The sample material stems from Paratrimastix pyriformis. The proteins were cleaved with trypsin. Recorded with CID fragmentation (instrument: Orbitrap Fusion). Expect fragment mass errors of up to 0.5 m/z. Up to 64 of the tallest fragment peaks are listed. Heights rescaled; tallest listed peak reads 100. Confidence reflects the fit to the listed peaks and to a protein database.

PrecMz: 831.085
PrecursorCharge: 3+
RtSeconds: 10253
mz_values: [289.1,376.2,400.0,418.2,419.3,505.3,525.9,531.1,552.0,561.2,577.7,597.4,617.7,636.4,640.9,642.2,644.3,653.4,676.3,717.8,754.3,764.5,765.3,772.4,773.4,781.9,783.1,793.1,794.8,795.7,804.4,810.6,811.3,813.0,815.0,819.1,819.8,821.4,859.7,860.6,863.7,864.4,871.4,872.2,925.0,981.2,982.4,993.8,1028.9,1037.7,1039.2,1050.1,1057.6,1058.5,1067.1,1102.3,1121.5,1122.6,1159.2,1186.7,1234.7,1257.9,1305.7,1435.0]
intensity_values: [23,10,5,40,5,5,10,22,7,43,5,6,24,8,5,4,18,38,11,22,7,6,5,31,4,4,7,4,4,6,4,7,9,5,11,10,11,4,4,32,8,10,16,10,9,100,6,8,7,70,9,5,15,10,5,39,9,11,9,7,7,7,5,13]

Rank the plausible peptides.
1. [+229.1629]-GEM[+15.9949]TEEQALAEWVQILEGGR	firm, 99%

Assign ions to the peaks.
y3 (289.1) | y4 (418.2) | y5 (531.1) | y6 (644.3) | y7 (772.4) | y8 (871.4) | y9 (1057.6) | y10 (1186.7) | b7++ (525.9) | b8++ (561.2) | b10 (1305.7) | b10++ (653.4) | b11++ (717.8) | b12++ (811.3) | b13++ (860.6) | b15++ (981.2) | b16++ (1037.7) | b17++ (1102.3) | b19++ (1159.2) | b8 or b18-H2O++ (1121.5) | y4 13C (419.3) | y7 13C (773.4) | y8 13C (872.2) | y9 13C (1058.5)

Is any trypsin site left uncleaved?
The peptide contains none.

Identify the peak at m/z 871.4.
At m/z 871.4 the ion is y8, which denotes the last 8 residues (VQILEGGR), charge 1+.